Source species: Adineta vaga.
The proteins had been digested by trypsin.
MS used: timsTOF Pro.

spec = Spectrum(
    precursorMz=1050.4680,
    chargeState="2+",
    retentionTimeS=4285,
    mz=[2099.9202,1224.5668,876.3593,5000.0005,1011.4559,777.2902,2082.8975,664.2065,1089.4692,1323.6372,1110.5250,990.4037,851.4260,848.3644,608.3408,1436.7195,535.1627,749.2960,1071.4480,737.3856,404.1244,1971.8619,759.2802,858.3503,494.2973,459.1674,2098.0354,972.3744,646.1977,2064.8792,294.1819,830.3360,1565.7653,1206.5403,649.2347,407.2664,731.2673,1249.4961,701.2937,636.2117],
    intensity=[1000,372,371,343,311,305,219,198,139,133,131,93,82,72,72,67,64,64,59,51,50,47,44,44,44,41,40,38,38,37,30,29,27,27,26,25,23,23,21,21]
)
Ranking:
#1 GGC[Carbamidomethyl]DMELINVC[Carbamidomethyl]NENSLFK: 0.99
Mods: carbamidomethylation on C3 and carbamidomethylation on C11; Error: +4.4 ppm; Bond coverage: 9 of 17; Measured neutral mass: 2098.921 Da
Peak assignments: y2 294.1819, int C[Carbamidomethyl]NE 404.1244, y3 407.2664, y4 494.2973, y5 608.3408, y6 737.3856, a8 848.3644, y7 851.4260, b8-18 858.3503, b8 876.3593, b9 990.4037, y8 1011.4559, b10 1089.4692, y9 1110.5250, y10 1224.5668, b11 1249.4961, precursor 2099.9202